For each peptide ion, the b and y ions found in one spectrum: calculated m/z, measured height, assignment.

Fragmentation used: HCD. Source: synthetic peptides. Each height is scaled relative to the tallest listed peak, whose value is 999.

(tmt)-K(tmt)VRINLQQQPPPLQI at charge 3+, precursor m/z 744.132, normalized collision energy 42
132.102 80 y(1)
260.160 100 y(2)
294.218 10 b(1)^2
343.752 10 b(2)^2
373.245 20 y(3)
421.802 70 b(3)^2
470.297 70 y(4)
535.366 140 b(5)^2
567.350 350 y(5)
587.428 80 b(1)
591.908 160 b(6)^2
655.937 859 b(7)^2
686.497 20 b(2)
719.967 979 b(8)^2
783.996 999 b(9)^2
832.522 120 b(10)^2
842.598 10 b(3)
881.049 20 b(11)^2
1069.725 10 b(5)
1310.867 50 b(7)
1438.926 60 b(8)
1566.984 20 b(9)

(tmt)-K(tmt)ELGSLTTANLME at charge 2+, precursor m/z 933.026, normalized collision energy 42
148.060 224 y(1)
279.101 241 y(2)
543.850 999 b(6)^2
587.428 448 b(1)
594.374 947 b(7)^2
644.897 465 b(8)^2
680.416 121 b(9)^2
716.471 448 b(2)
737.438 172 b(10)^2
829.555 207 b(3)
886.576 241 b(4)
973.608 344 b(5)
1086.692 138 b(6)
1187.740 86 b(7)

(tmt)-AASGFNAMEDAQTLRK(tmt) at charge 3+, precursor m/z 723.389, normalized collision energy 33
301.207 180 b(1)
372.244 140 b(2)
373.758 40 y(4)^2
376.276 230 y(1)
459.276 70 b(3)
473.306 999 y(6)^2
516.298 50 b(4)
530.819 150 y(7)^2
660.861 130 y(9)^2
663.366 120 b(5)
753.401 80 y(11)^2
777.409 110 b(6)
826.935 80 y(12)^2
848.446 170 b(7)
855.446 70 y(13)^2
896.946 50 b(15)^2
898.962 150 y(14)^2
934.480 200 y(15)^2
945.604 40 y(6)
979.487 40 b(8)
1108.529 50 b(9)
1223.556 160 b(10)

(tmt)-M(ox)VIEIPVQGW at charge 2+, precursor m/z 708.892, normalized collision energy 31
205.097 140 y(1)
262.119 120 y(2)
377.206 30 b(1)
390.177 90 y(3)
476.274 50 b(2)
586.298 170 y(5)
589.358 80 b(3)
699.382 30 y(6)
718.401 659 b(4)
831.485 999 b(5)
928.538 40 b(6)
1027.606 220 b(7)
1155.665 50 b(8)
1212.686 30 b(9)

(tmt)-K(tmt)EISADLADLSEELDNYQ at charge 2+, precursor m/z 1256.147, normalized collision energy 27
147.076 50 y(1)
310.140 120 y(2)
424.183 60 y(3)
539.210 60 y(4)
587.428 60 b(1)
652.294 90 y(5)
701.403 230 b(9)^2
716.471 60 b(2)
757.945 140 b(10)^2
781.336 70 y(6)
801.461 80 b(11)^2
829.555 120 b(3)
865.982 140 b(12)^2
910.379 60 y(7)
916.587 50 b(4)
930.504 609 b(13)^2
987.046 400 b(14)^2
997.411 80 y(8)
1044.559 989 b(15)^2
1101.581 819 b(16)^2
1102.651 340 b(6)
1110.495 110 y(9)
1183.112 999 b(17)^2
1215.735 110 b(7)
1225.522 30 y(10)
1286.772 140 b(8)
1401.799 230 b(9)
1409.643 30 y(12)
1514.883 90 b(10)
1601.915 30 b(11)
1730.958 30 b(12)
1860.000 20 b(13)

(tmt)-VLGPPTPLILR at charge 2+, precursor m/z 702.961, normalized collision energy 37
175.119 410 y(1)
288.203 60 y(2)
329.239 999 b(1)
401.287 30 y(3)
442.323 539 b(2)
453.792 50 y(8)^2
499.344 529 b(3)
596.397 50 b(4)
611.424 120 y(5)
693.450 10 b(5)
712.472 20 y(6)
794.497 330 b(6)
809.524 120 y(7)
906.577 450 y(8)
963.599 699 y(9)
1004.634 190 b(8)
1076.683 829 y(10)
1117.718 100 b(9)
1230.802 90 b(10)

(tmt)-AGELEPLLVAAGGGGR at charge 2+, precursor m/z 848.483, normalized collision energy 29
175.119 60 y(1)
301.207 290 b(1)
346.183 20 y(4)
358.229 70 b(2)
403.205 70 y(5)
474.242 80 y(6)
487.271 500 b(3)
545.279 160 y(7)
600.355 290 b(4)
644.347 100 y(8)
729.398 969 b(5)
757.432 60 y(9)
826.451 50 b(6)
939.535 100 b(7)
967.568 999 y(11)
1052.619 170 b(8)
1096.611 220 y(12)
1151.687 200 b(9)
1209.695 290 y(13)
1222.724 110 b(10)
1293.762 70 b(11)
1338.738 60 y(14)
1350.783 20 b(12)
1395.759 250 y(15)
1521.847 70 b(15)

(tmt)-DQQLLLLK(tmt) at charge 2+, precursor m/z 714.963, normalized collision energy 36
345.197 749 b(1)
376.276 909 y(1)
473.256 440 b(2)
489.360 709 y(2)
601.314 859 b(3)
602.444 649 y(3)
714.398 949 b(4)
827.482 999 b(5)
828.612 240 y(5)
940.567 719 b(6)
956.671 140 y(6)
1053.651 290 b(7)
1084.729 160 y(7)

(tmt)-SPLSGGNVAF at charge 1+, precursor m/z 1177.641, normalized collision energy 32
317.202 509 b(1)
414.255 30 b(2)
527.339 380 b(3)
614.371 330 b(4)
671.393 180 b(5)
728.414 200 b(6)
842.457 999 b(7)
861.446 240 y(9)
941.525 599 b(8)
1012.562 380 b(9)

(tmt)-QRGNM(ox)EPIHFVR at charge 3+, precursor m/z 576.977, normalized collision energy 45
120.081 340 Imm-F
175.119 999 y(1)
257.669 30 b(2)^2
274.187 110 y(2)
279.661 130 y(4)^2
343.201 90 b(4)^2
358.229 120 b(1)
384.729 50 y(6)^2
421.256 200 y(3)
481.240 80 b(6)^2
514.330 70 b(2)
529.766 80 b(7)^2
558.315 340 y(4)
571.351 30 b(3)
586.308 70 b(8)^2
671.399 110 y(5)
685.394 60 b(4)
768.452 460 y(6)
897.494 160 y(7)

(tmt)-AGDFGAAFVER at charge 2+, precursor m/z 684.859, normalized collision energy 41
175.119 999 y(1)
301.207 180 b(1)
304.162 110 y(2)
358.229 90 b(2)
375.201 10 y(7)^2
403.230 80 y(3)
473.256 719 b(3)
550.298 70 y(4)
620.324 110 b(4)
621.336 80 y(5)
677.346 569 b(5)
692.373 50 y(6)
748.383 799 b(6)
749.394 270 y(7)
819.420 759 b(7)
896.462 769 y(8)
966.488 230 b(8)
1011.489 40 y(9)
1065.557 30 b(9)
1068.511 110 y(10)

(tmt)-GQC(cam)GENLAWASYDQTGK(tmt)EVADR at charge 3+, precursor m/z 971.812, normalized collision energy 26
175.119 549 y(1)
287.192 40 b(1)
361.183 70 y(3)
415.250 60 b(2)
460.251 70 y(4)
502.290 40 y(7)^2
552.814 40 y(8)^2
575.281 50 b(3)
616.843 999 y(9)^2
674.357 40 y(10)^2
755.889 50 y(11)^2
761.345 60 b(5)
799.405 90 y(12)^2
834.923 90 y(13)^2
875.388 100 b(6)
927.963 140 y(14)^2
963.481 180 y(15)^2
988.472 80 b(7)
1059.509 270 b(8)
1077.045 70 y(17)^2
1163.070 80 b(17)^2
1227.592 170 b(18)^2
1245.588 50 b(9)
1250.092 60 y(20)^2
1277.126 70 b(19)^2
1316.625 70 b(10)
1347.707 50 y(10)
1370.158 759 b(21)^2
1668.839 40 y(13)
1681.748 220 b(13)